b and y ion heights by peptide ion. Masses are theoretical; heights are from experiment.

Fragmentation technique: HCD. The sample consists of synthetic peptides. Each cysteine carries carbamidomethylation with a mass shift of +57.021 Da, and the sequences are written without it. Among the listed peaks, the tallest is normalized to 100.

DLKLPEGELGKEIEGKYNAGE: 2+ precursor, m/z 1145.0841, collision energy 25
(357.213 30) <b3>
(470.297 96) <b4>
(553.225 19) <y5>
(696.393 18) <b6>
(738.342 33) <y7>
(867.384 21) <y8>
(868.975 21) <b16^2>
(882.457 11) <b8>
(910.439 34) <y17^2>
(950.507 27) <b17^2>
(966.981 54) <y18^2>
(980.468 15) <y9>
(995.541 14) <b9>
(1007.528 31) <b18^2>
(1031.029 27) <y19^2>
(1043.047 71) <b19^2>
(1071.557 32) <b20^2>
(1087.571 100) <y20^2>
(1109.511 11) <y10>
(1180.657 10) <b11>

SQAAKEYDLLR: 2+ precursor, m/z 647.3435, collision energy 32
(175.119 26) <y1>
(216.098 100) <b2>
(287.135 80) <b3>
(288.203 4) <y2>
(358.172 17) <b4>
(401.287 47) <y3>
(468.761 18) <y7^2>
(486.267 3) <b5>
(504.280 13) <y8^2>
(516.314 12) <y4>
(539.798 38) <y9^2>
(603.828 7) <y10^2>
(615.310 13) <b6>
(679.377 48) <y5>
(778.373 1) <b7>
(808.420 97) <y6>
(893.400 10) <b8>
(936.515 70) <y7>
(1006.484 4) <b9>
(1007.552 67) <y8>
(1078.589 89) <y9>
(1119.568 2) <b10>

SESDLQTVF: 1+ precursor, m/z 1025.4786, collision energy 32
(166.086 9) <y1>
(217.082 55) <b2>
(265.155 6) <y2>
(304.114 18) <b3>
(419.141 100) <b4>
(494.261 8) <y4>
(532.225 69) <b5>
(660.284 13) <b6>
(761.331 22) <b7>

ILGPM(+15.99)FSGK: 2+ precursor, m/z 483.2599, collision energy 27
(147.113 1) <y1>
(204.134 1) <y2>
(227.175 30) <b2>
(284.197 5) <b3>
(291.166 2) <y3>
(293.139 1) <y5^2>
(341.665 8) <y6^2>
(370.176 27) <y7^2>
(426.718 30) <y8^2>
(438.235 3) <y4>
(528.285 1) <b5>
(585.270 2) <y5>
(675.353 20) <b6>
(682.323 9) <y6>
(739.344 100) <y7>
(819.407 1) <b8>
(852.428 16) <y8>

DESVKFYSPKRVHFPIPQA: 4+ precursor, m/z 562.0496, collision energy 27
(218.114 1) <y2>
(245.077 10) <b2>
(315.166 8) <y3>
(332.109 1) <b3>
(431.177 4) <b4>
(562.975 2) <y14^3>
(574.298 7) <b14^3>
(606.649 23) <b15^3>
(644.344 100) <b16^3>
(667.707 1) <y17^3>
(676.695 6) <b17^3>
(710.721 2) <y18^3>
(719.381 12) <b18^3>
(787.410 1) <b13^2>
(860.944 3) <b14^2>
(966.012 4) <b16^2>

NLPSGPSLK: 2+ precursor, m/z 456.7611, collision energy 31
(147.113 7) <y1>
(228.134 10) <b2>
(260.197 4) <y2>
(325.187 1) <b3>
(343.198 35) <y7^2>
(347.229 1) <y3>
(399.740 1) <y8^2>
(444.282 8) <y4>
(501.303 15) <y5>
(588.335 25) <y6>
(685.388 100) <y7>

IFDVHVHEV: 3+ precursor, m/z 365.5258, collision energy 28
(118.086 26) <y1>
(247.129 5) <y2>
(261.160 7) <b2>
(310.661 54) <y5^2>
(360.195 64) <y6^2>
(376.187 5) <b3>
(384.188 100) <y3>
(417.709 47) <y7^2>
(483.256 37) <y4>
(491.243 77) <y8^2>
(620.315 69) <y5>
(719.383 37) <y6>
(834.410 34) <y7>

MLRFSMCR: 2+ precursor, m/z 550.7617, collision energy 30
(175.119 100) <y1>
(245.132 21) <b2>
(401.233 24) <b3>
(428.699 13) <y6^2>
(548.301 11) <b4>
(553.222 30) <y4>
(635.333 12) <b5>
(700.291 80) <y5>
(766.374 41) <b6>
(926.405 37) <b7>

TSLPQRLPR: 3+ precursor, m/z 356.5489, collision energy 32
(175.119 10) <y1>
(189.087 7) <b2>
(193.132 1) <y3^2>
(271.182 2) <y4^2>
(272.172 5) <y2>
(335.211 4) <y5^2>
(383.738 100) <y6^2>
(385.256 6) <y3>
(440.280 44) <y7^2>
(483.796 73) <y8^2>
(541.357 1) <y4>
(669.415 1) <y5>
(766.468 4) <y6>